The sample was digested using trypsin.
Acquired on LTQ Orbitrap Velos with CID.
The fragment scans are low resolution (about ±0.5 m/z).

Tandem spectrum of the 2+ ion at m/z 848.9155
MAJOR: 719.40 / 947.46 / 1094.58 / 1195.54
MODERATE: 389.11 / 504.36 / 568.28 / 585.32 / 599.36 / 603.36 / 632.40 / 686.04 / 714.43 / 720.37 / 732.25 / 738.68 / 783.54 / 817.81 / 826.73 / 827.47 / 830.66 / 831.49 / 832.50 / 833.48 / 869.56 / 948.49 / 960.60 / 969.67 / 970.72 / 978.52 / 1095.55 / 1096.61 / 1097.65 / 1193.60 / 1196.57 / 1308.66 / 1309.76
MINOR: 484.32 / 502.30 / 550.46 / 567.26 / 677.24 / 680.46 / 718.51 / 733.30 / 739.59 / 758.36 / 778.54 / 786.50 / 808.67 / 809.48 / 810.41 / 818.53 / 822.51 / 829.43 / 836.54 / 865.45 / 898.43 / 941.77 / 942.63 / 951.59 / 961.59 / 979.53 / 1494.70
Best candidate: TTGELTFDISQDEIK
Est. probability: 99%
Could also be: n/a
Modified residues: none
Calculated mass: 1695.8203 Da
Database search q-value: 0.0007
Order not shown by the fragments: G3-E4, D12-K15
Ion assignments:
b4 389.11
b5-H2O 484.32
b5 502.30
y4 504.36
b6-H2O 585.32
b6 603.36
y5 632.40
y6 719.40
y6 M+1 720.37
y7 832.50
y7 M+1 833.48
b8 865.45
y8 947.46
y8 M+1 948.49
b9-H2O 960.60
b9-H2O M+1 961.59
b9 978.52
b9 M+1 979.53
y9 1094.58
y9 M+1 1095.55
b11 1193.60
y10 1195.54
y10 M+1 1196.57
y11 or b12 1308.66
y13 1494.70